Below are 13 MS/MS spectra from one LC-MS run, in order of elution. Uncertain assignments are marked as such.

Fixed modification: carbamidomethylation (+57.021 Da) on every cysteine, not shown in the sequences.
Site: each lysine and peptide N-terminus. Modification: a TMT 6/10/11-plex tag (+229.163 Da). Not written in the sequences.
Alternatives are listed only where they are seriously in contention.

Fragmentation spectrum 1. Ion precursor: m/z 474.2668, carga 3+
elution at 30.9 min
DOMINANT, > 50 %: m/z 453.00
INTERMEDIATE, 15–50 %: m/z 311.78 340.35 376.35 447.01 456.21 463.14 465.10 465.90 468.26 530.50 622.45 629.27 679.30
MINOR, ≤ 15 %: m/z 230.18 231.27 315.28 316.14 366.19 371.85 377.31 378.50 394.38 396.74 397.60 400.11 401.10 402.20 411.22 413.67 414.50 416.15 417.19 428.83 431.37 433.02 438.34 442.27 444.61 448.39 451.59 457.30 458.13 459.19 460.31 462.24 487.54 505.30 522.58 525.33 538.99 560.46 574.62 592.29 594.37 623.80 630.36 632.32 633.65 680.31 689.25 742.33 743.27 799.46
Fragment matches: y3 411.22 | y4 468.26 | y5 525.33 | y6 622.45 | y6^2 311.78 | y7 679.30 | y7^2 340.35 | y8^2 396.74 | y11^2 538.99 | b2 402.20 | b4 629.27 | b5 742.33 | b6 799.46 | b6^2 400.11 | b11^2 623.80 | b4 isotope 630.36 | y7 isotope 680.31 | b5 isotope 743.27
Interpretation: N(deam)GQVLGPGGHVR - 95%
Elemental formula: C58[13C]4H102N19[15N]O18
Precursor error: +0.0 ppm
Order not shown by the fragments: Q3-V4, H10-V11

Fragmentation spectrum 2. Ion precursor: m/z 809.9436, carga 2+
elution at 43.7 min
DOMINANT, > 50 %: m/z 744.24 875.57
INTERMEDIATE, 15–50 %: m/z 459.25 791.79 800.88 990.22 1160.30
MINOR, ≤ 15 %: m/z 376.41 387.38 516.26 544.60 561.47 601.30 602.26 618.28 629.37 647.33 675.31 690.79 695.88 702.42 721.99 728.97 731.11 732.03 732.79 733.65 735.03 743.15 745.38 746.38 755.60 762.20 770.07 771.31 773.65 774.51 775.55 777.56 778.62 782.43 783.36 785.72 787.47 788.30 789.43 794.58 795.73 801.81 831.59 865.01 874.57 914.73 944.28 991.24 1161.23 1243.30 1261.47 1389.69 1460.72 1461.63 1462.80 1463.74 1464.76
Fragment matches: y3 561.47 | y4 618.28 | y5 675.31 | y6 788.30 | y7 875.57 | y8 990.22 | y10 1160.30 | b3 459.25 | b4 516.26 | b5 629.37 | b6 744.24 | b8 944.28 | y6-17 771.31 | p-18^2 800.88 | b6 isotope 745.38 | y6 isotope 789.43 | y8 isotope 991.24 | y10 isotope 1161.23
Interpretation: GGDGIN(deam)SIGGGQK - 99%
Elemental formula: C62[13C]8H117N17[15N]2O24
Precursor error: -0.1 ppm
Order not shown by the fragments: G1-D3, G11-K13

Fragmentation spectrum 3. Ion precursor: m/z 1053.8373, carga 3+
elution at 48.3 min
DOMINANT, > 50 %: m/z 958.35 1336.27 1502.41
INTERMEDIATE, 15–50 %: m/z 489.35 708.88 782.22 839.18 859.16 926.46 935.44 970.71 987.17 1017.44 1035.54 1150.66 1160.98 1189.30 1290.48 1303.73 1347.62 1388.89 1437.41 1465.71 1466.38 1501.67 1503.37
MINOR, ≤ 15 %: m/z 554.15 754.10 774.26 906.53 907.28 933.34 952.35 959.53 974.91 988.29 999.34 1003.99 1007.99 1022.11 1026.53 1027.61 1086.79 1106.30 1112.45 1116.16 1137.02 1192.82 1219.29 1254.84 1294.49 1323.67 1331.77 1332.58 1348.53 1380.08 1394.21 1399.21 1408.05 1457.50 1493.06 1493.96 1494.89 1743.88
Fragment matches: y9 859.16 | y11 987.17 | y12 1116.16 | y15^2 708.88 | y21^2 970.71 | y24^2 1112.45 | y25^2 1160.98 | y25^3 774.26 | y26^2 1189.30 | y27^2 1254.84 | y28^2 1303.73 | y29^2 1331.77 | y30^2 1388.89 | y31^2 1437.41 | y31^3 958.35 | b4 554.15 | b6 782.22 | b7 839.18 | b10 1106.30 | b11 1219.29 | b12 1290.48 | b13 1347.62 | b17 1743.88 | b21^2 1086.79 | b27^2 1336.27 | b29^2 1408.05 | b31^2 1493.06 | y28-18^2 1294.49 | b29-18^2 1399.21 | y20^2 or b19-18^2 935.44 | y11 isotope 988.29 | b13 isotope 1348.53
Interpretation: GPP(ox)GPMGPP(ox)GLAGP(ox)PGESGREGAP(ox)GAEGSP(ox)GR - 50%; alternatively GPP(ox)GPMGP(ox)PGLAGPP(ox)GESGREGAP(ox)GAEGSP(ox)GR - 25%
Localization is not certain.

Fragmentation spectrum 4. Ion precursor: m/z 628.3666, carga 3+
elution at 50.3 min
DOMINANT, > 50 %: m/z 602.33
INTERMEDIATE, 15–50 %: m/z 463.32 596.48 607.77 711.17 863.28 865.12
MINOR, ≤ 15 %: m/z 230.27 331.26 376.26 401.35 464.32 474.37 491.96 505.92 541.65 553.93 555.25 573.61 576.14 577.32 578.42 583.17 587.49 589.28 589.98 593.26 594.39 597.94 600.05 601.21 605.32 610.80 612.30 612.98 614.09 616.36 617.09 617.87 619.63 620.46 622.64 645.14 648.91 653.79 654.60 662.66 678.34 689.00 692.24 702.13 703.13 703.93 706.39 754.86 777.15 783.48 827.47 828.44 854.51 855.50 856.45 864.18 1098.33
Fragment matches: y1 376.26 | y2 463.32 | y4 692.24 | y6^2 553.93 | y7^2 589.28 | b1 331.26 | b3 577.32 | b4 706.39 | b7^2 596.48 | b9^2 711.17 | y8^2 or b8^2 653.79 | p-18^3 622.64 | y2 isotope 464.32
Interpretation: TFVEAGKNN(deam)SK - 98%
Elemental formula: C75[13C]12H142N17[15N]3O25
Precursor error: +0.6 ppm
Order not shown by the fragments: F2-V3, G6-K7, N8-N9

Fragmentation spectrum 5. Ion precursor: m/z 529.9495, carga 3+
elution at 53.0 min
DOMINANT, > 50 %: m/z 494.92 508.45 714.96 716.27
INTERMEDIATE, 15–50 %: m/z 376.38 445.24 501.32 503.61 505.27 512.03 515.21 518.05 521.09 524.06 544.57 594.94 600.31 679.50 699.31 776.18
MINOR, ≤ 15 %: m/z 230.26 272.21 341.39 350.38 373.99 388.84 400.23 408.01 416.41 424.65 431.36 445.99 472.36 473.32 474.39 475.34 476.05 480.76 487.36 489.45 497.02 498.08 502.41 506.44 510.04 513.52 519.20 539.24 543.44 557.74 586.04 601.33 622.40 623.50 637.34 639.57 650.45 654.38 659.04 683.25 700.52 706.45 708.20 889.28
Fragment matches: y2 272.21 | y3 400.23 | y5 600.31 | y6 699.31 | y6^2 350.38 | b5 776.18 | b6 889.28 | b6^2 445.24 | b7^2 494.92 | b9^2 594.94 | b10^2 659.04 | b9-18^2 586.04 | a3 473.32 | y4 or b3 501.32 | y9^2 or b8^2 544.57 | p-18^3 524.06 | y5 isotope 601.33
Interpretation: AAECN(deam)IVVTQPR - 65%

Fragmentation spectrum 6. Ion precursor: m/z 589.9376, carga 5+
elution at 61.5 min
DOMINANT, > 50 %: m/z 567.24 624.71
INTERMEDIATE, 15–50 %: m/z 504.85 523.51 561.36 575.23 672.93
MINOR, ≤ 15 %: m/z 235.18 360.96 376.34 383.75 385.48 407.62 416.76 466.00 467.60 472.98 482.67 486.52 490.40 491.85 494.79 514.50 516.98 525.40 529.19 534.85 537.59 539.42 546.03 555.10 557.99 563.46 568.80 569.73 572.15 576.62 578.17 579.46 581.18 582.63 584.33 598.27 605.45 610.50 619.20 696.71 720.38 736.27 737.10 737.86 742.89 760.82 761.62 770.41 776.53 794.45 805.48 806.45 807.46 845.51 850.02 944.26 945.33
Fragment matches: y1 376.34 | y4 720.38 | y11^2 850.02 | y11^3 567.24 | b8^2 575.23 | b9^2 624.71 | b16^3 742.89 | y11-18^3 or y11-17^3 561.36 | b10^2 or b14^3 672.93
Interpretation: AQHVFQHAVPQEGKPITN(deam)QK - 55%; alternatively AQHVFQHAVPQEGKPITNQ(deam)K - 45%
Localization is not certain.

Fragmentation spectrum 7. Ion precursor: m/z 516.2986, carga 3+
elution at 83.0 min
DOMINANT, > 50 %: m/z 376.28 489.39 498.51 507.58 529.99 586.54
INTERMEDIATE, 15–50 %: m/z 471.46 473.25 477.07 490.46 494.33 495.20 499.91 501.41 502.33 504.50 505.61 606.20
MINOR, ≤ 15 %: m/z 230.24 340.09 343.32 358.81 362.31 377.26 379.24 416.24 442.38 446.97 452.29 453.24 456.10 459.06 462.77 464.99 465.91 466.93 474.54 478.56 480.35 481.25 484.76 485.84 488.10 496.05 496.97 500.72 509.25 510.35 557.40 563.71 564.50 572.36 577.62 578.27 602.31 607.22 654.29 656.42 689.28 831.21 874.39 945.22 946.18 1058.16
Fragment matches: y1 376.28 | y2 489.39 | y4^2 358.81 | b5 831.21 | b5^2 416.24 | b7^2 529.99 | b8^2 586.54 | b2 or b6^2 473.25 | y3 or y8^2 602.31 | p-18^3 510.35 | y1 isotope 377.26 | y2 isotope 490.46
Interpretation: N(deam)QQTENLLK - 65%; alternatively NQ(deam)QTENLLK - 20%; alternatively NQQ(deam)TENLLK - 10%
Localization is not certain.

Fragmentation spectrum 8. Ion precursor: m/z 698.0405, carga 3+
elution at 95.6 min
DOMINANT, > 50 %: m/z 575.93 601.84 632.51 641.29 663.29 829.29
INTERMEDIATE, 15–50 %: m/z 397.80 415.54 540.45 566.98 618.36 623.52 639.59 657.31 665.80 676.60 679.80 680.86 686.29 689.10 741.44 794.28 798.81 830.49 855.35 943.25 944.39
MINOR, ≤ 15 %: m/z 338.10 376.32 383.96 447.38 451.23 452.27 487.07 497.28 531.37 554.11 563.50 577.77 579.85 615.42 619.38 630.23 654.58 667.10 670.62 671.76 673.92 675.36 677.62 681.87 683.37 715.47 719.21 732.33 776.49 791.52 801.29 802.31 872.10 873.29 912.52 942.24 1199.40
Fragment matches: y6 732.33 | y7 829.29 | y8 942.24 | y11 1199.40 | b4 657.31 | b5 794.28 | b5^2 397.80 | b6^2 447.38 | b8^2 540.45 | b9^2 575.93 | b10^2 632.51 | b8-18^2 531.37 | b11-18^2 671.76 | y7 isotope 830.49
Interpretation: ALQN(deam)HVGEALPPEMVTR - 60%; alternatively ALQ(deam)NHVGEALPPEMVTR - 15%
Localization is not certain.

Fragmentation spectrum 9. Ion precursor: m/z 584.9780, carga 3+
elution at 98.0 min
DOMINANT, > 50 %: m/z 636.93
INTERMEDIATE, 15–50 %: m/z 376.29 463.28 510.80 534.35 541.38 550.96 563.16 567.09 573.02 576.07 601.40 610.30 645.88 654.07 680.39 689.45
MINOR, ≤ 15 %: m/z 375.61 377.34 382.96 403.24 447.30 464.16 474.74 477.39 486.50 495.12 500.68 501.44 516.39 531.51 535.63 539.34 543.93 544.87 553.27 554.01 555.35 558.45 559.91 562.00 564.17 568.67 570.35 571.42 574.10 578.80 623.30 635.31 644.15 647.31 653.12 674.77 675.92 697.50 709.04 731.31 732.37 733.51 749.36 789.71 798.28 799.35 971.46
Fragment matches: none made
Interpretation: unknown

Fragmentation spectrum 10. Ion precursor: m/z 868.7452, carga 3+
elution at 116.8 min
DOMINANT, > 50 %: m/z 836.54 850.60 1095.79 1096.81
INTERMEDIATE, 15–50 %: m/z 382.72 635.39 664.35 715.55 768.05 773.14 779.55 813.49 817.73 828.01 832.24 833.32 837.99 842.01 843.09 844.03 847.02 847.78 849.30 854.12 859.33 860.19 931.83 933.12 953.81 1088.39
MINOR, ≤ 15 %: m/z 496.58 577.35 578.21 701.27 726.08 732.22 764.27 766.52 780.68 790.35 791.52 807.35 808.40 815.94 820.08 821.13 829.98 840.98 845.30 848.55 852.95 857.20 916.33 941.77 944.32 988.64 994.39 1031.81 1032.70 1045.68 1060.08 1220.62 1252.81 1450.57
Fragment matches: y7 933.12 | y11 1450.57 | y11^2 726.08 | y12^2 807.35 | b5 764.27 | b5^2 382.72 | b7^2 496.58 | b9^2 635.39 | b10^2 715.55 | b12^2 836.54 | y7-17 or b13^2 916.33
Interpretation: LHGLNINYN(deam)CEICGNYTYR - 50%; alternatively LHGLNIN(deam)YNCEICGNYTYR - 15%
Localization is not certain.

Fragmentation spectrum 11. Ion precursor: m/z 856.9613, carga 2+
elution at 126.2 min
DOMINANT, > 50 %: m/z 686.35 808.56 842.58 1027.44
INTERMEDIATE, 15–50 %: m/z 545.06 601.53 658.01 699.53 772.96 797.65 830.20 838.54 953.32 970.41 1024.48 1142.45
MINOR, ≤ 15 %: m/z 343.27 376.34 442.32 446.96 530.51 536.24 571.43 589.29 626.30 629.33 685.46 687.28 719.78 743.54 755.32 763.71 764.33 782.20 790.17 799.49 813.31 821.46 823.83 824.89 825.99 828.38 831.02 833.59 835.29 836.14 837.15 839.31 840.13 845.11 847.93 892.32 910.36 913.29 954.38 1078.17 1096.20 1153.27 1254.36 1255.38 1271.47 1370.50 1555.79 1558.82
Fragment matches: y1 376.34 | y2 536.24 | y6 970.41 | y7 1027.44 | y8 1142.45 | y9 1271.47 | y10 1370.50 | b1 343.27 | b2 442.32 | b4 686.35 | y4-18 764.33 | y5 or b7-18 913.29 | p-18^2 847.93 | b4 isotope 687.28
Interpretation: LVEN(deam)GGMFVCK - 99%
Elemental formula: C70[13C]8H127N15[15N]2O21S2
Precursor error: +2.2 ppm
Order not shown by the fragments: G6-V9

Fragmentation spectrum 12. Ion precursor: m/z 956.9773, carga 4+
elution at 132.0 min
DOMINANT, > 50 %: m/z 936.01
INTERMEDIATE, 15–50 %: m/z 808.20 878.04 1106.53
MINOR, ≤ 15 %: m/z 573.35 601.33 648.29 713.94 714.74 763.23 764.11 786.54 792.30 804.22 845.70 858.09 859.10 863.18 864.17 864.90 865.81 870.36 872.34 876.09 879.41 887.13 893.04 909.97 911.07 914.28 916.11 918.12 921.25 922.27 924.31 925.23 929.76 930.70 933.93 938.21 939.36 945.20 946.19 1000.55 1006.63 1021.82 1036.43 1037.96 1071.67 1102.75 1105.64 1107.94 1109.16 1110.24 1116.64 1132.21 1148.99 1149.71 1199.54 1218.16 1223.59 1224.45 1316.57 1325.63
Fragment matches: y11^2 808.20 | b4 648.29 | b5 763.23 | b7 1036.43 | b11^2 878.04 | b15^2 1105.64 | b5 isotope 764.11
Interpretation: SDSEDICLFTKDEPNSTPEKTEQFYR selected as M+1 - 35%; alternatively SDSEDICLFTKDEPNSTPEKTEQ(deam)FYR - 25%; alternatively SDSEDICLFTKDEPN(deam)STPEKTEQFYR - 20%

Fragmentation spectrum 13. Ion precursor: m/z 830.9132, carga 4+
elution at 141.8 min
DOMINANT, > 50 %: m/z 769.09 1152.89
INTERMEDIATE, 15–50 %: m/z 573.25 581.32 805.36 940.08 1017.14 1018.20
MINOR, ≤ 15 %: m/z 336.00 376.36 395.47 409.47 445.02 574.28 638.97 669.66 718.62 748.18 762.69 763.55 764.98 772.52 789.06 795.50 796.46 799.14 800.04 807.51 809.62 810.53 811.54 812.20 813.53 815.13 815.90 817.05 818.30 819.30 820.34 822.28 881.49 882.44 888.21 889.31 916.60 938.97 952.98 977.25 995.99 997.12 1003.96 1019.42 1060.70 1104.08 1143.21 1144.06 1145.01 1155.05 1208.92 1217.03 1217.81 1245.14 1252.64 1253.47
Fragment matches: y10^2 581.32 | y17^2 995.99 | y19^2 1104.08 | y20^2 1152.89 | y20^3 769.09 | y21^2 1217.03 | y22^2 1252.64 | b4 573.25 | b6 817.05 | b7 888.21 | b8 1017.14 | b6-18 799.14 | b4 isotope 574.28 | b7 isotope 889.31
Interpretation: DGGNPFAEPSELDNPFQDPAVIQ(deam)HRPSR - 60%; alternatively DGGNPFAEPSELDNPFQDPAVIQHRPSR selected as M+1 - 5%; alternatively DGGNPFAEPSELDN(deam)PFQDPAVIQHRPSR - 5%

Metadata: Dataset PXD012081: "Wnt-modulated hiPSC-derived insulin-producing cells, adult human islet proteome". The sample material stems from Homo sapiens. Conditions of this sample: run type: fraction series; material: hiPSC-derived pancreatic endocrine cells and adult pancreatic islets (mixed in TMT pool); extract: basic pH reversed-phase peptide fraction. The protease used was trypsin. MS/MS on Orbitrap Fusion, fragmentation by CID. Fragment m/z values are accurate only to about 0.5.